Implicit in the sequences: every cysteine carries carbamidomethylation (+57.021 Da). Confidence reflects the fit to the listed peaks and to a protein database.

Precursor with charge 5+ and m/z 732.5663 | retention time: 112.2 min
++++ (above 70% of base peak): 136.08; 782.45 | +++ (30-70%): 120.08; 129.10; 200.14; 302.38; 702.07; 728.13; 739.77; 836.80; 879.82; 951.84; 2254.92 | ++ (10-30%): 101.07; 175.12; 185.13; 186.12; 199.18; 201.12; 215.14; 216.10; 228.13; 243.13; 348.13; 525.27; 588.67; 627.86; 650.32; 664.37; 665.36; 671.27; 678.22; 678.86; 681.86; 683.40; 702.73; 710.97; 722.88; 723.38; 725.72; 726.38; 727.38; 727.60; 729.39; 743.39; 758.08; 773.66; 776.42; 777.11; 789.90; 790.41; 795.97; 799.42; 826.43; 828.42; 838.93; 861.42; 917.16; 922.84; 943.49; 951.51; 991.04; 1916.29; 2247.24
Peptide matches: {"CEMEQQSQEYQILLDVKTRLEQEIATYRR isolated at M+1": 0.90}
Modifications: only the fixed ones
Monoisotopic mass: 3656.7927 Da
Explained intensity: 36%
Protein: Keratin, type I cytoskeletal 16 (KRT16, P08779)
Protein's organism: Homo sapiens
Measured neutral mass: 3657.795 Da (M+1 peak)
Peaks accounted for: y19^3 = 782.45, immonium Y = 136.08, y17^3 = 702.07, y21^3 = 879.82, y23^3+i = 951.84, y18^3 = 739.77, y20^3 = 836.80, y1 = 175.12, immonium Q = 101.07, b5 = 678.22, y23^3 = 951.51, y16^3 = 664.37

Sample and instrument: The sample analysed here came from Homo sapiens. Sample details: material: cultured breast cancer cells. Digestion: trypsin. Fragmentation was done with HCD.